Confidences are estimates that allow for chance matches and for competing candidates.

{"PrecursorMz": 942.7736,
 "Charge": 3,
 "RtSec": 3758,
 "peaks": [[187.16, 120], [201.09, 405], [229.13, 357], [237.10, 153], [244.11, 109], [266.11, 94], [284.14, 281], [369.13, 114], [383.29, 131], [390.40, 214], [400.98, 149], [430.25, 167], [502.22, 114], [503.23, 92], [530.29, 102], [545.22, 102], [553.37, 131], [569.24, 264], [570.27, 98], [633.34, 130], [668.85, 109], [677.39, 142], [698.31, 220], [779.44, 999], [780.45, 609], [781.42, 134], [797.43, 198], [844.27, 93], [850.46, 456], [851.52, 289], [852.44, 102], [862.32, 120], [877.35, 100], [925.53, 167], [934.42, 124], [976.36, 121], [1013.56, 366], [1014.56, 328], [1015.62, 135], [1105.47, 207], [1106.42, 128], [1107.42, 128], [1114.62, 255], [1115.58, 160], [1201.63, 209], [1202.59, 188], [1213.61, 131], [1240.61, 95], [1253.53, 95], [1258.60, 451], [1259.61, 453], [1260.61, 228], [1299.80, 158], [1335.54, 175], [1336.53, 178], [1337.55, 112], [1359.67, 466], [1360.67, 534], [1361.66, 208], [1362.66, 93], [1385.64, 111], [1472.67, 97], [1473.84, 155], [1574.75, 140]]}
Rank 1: VEGDTC[Carbamidomethyl]SLN[Deamidated]EFTITGSTYAPIGEVHK
Posterior probability: 50%
Interpreted peaks: 201.09: a2, 229.13: b2, 266.11: y2-18, 284.14: y2, 383.29: y3, 390.40: y7^2+, 502.22: b5, 569.24: y5, 570.27: y5 isotope, 779.44: y7, 780.45: y7 isotope, 844.27: b8-18, 850.46: y8, 851.52: y8 isotope, 862.32: b8, 925.53: y17^2+, 1013.56: y9, 1114.62: y10, 1115.58: y10 isotope, 1201.63: y11, 1202.59: y11 isotope, 1213.61: y22^2+ or b23-18^2+, 1240.61: y12-18, 1253.53: b11, 1258.60: y12, 1299.80: y24^2+, 1336.53: b12-18, 1359.67: y13, 1472.67: y14

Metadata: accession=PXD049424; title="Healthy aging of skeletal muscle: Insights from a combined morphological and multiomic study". Biological source: Homo sapiens. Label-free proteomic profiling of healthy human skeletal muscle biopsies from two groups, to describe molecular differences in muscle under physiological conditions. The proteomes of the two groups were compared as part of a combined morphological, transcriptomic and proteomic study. Recorded for this sample: material: skeletal muscle biopsy; clinical group: healthy (no neuromuscular disorder); extract: whole tissue protein lysate, tryptic digest. The protein sample was treated with trypsin for digestion. Instrument: Orbitrap Fusion Lumos (fragmentation by HCD). The fragment scans are low resolution (about ±0.5 m/z).